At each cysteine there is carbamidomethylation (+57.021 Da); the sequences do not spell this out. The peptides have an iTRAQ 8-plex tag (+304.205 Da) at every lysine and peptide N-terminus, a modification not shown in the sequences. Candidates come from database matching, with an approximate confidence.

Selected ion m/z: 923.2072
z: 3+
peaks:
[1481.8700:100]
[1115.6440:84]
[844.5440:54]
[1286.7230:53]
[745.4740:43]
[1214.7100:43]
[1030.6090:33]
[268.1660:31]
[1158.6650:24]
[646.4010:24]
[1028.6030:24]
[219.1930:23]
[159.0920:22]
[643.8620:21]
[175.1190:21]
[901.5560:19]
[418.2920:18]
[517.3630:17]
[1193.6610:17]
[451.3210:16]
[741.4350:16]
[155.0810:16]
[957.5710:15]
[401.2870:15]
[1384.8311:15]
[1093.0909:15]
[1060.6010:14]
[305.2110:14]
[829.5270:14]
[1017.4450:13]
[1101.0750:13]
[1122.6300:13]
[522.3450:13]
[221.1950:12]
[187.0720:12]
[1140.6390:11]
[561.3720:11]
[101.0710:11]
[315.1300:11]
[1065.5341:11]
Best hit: IVEVVGEQQPGLVSAQTIVDLLR
Confidence in the match: 90%
Also possible: none found
Mods: only the fixed ones
Theoretical neutral mass: 2766.5798 Da
Explained intensity: 76%
Backbone bonds with an ion: 16 of 22
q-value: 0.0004
From protein: Uncharacterized protein (PHATRDRAFT_34168, B7FUX5)
Protein's organism: Phaeodactylum tricornutum
Measured neutral mass: 2766.600 Da
Order not shown by the fragments: G11-L12, Q16-D20
Peak assignments: y1+ at 175.1190 | y3+ at 401.2870 | y8+ at 957.5710 | y9+ at 1028.6030 | y10+ at 1115.6440 | y11+ at 1214.7100 | y13+ at 1384.8311 | y14+ at 1481.8700 | y14++ at 741.4350 | b1+ at 418.2920 | b2+ at 517.3630 | b3+ at 646.4010 | b4+ at 745.4740 | b5+ at 844.5440 | b6+ at 901.5560 | b7+ at 1030.6090 | b8+ at 1158.6650 | b9+ at 1286.7230 | b8-H2O+ at 1140.6390 | int PG at 155.0810 | int GE at 187.0720 | int PGL at 268.1660 | int GEQ at 315.1300 | immonium Q at 101.0710 | cleaved tag at 305.2110

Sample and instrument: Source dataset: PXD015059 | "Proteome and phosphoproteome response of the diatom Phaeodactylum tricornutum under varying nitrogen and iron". This sample is of Phaeodactylum tricornutum origin. The sample: material: cells. Proteolytic enzyme: trypsin. Analysis was carried out on LTQ Orbitrap Velos.